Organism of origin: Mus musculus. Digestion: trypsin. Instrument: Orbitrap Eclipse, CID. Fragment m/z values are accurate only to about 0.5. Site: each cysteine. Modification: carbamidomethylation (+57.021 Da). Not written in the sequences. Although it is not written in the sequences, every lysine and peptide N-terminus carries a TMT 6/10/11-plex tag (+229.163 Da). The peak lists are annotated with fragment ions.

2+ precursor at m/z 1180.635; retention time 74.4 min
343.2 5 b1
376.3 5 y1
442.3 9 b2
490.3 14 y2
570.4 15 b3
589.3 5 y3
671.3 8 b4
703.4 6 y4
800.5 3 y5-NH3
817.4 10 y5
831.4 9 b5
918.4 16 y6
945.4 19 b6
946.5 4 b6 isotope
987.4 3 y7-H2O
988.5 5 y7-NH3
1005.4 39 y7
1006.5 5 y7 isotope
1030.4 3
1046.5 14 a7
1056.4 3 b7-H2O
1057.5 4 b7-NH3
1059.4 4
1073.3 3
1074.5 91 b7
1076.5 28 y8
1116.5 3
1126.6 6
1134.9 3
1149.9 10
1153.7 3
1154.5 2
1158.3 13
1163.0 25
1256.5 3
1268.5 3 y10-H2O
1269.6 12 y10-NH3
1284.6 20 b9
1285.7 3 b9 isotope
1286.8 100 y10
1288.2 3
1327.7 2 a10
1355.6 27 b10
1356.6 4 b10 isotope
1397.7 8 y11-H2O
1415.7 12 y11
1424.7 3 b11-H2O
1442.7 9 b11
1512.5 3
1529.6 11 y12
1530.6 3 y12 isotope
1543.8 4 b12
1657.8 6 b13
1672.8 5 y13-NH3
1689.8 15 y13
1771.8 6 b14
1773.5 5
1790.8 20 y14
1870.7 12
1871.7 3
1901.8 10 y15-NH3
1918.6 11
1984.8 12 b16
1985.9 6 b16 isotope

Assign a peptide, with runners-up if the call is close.
IVQTCNEPLASTNNVNK
Confidence in the match: confident, 99%
Competing matches: nothing close

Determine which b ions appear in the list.
b1, b2, b3, b4, b5, b6, b7, b9, b10, b11, b12, b13, b14 and b16.

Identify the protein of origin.
Plexin-A4 (Plxna4, Q80UG2), residues 99 to 115.